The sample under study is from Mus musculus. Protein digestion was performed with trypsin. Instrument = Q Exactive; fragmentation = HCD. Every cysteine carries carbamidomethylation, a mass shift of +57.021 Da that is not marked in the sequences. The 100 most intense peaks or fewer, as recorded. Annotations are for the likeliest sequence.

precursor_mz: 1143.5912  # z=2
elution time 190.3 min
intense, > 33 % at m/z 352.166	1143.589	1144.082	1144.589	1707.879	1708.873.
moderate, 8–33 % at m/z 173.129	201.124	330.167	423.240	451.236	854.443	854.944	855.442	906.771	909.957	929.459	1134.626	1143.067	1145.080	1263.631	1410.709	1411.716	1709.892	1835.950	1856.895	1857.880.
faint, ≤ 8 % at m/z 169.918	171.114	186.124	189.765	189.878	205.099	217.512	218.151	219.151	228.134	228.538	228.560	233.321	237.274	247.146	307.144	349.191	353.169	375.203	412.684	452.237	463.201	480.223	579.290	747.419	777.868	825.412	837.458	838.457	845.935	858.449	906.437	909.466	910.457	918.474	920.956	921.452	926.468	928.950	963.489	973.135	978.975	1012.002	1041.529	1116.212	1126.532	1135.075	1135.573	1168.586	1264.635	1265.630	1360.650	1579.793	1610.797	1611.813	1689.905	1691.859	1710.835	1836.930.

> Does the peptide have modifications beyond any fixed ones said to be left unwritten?
None to report.

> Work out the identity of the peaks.
218.151 (y2 +AK), 747.419 (y6), 963.489 (y8 +TD), 1263.631 (y11 +SNV), 1410.709 (y12 +F), 1707.879 (y15 +PTV), 854.443 (y15++), 1835.950 (y16 +Q), 918.474 (y16++), 1041.529 (y18++ +FV), 205.099 (b2 +GF), 352.166 (b3 +F), 451.236 (b4 +V), 579.290 (b5 +Q), 201.124 (y2-NH3), 845.935 (y15-NH3++), 909.466 (y16-H2O++), 909.957 (y16-NH3++), 858.449 (b8-H2O), 423.240 (a4), 1135.075 (precursor-NH3++), 1143.589 (precursor++), 219.151 (internal FV-CO), 228.134 (internal VQ), 247.146 (internal FV), 375.203 (internal FVQ), 353.169 (b3 M+1), 452.237 (b4 M+1), 854.944 (y15++ M+1), 855.442 (y15++ M+2), 910.457 (y16-NH3++ M+1), 1135.573 (precursor-NH3++ M+1), 1144.082 (precursor++ M+1), 1144.589 (precursor++ M+2), 1264.635 (y11 M+1), 1265.630 (y11 M+2), 1411.716 (y12 M+1), 1708.873 (y15 M+1)

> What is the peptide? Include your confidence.
GFFVQPTVFSNVTDEMRIAK (90%)

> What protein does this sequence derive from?
Aldehyde dehydrogenase 1A1 (Aldh1a1, P24549), residues 379 to 398; the same sequence is also encoded elsewhere (other genes: 1).